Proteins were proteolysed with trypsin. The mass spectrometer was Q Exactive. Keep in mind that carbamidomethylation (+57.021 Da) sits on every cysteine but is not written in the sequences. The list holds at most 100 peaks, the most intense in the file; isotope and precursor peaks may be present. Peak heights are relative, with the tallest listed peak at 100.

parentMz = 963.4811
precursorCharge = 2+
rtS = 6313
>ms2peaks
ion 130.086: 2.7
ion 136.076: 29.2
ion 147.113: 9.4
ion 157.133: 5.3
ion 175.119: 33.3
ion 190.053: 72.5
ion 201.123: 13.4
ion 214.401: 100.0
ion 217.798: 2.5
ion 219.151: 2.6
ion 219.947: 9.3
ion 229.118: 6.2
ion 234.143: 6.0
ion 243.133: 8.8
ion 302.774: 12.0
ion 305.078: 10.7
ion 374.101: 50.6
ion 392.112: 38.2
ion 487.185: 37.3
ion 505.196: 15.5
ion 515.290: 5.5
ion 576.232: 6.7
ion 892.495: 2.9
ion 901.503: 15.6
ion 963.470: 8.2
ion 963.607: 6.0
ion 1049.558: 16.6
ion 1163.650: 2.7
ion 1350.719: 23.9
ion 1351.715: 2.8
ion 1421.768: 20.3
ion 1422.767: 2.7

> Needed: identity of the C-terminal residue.
K = lysine.

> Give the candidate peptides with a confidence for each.
(ac)-M(ox)DSLATSINQFALELSK
Confidence: firm, 99%

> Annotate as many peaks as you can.
130.086 = y(1)-17 | 147.113 = y(1) | 190.053 = b(1) | 201.123 = SL internal | 234.143 = y(2) | 243.133 = LE internal | 305.078 = b(2) | 374.101 = b(3)-18 | 392.112 = b(3) | 487.185 = b(4)-18 | 505.196 = b(4) | 576.232 = b(5) | 1049.558 = y(9) | 1350.719 = y(12) | 1351.715 = y(12) M+1 | 1421.768 = y(13) | 1422.767 = y(13) M+1

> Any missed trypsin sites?
The peptide contains none.

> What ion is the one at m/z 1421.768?
m/z 1421.768 is assigned as y(13), that is, the last 13 residues (ATSINQFALELSK), charge 1+.

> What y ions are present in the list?
y1, y2, y9, y12 and y13.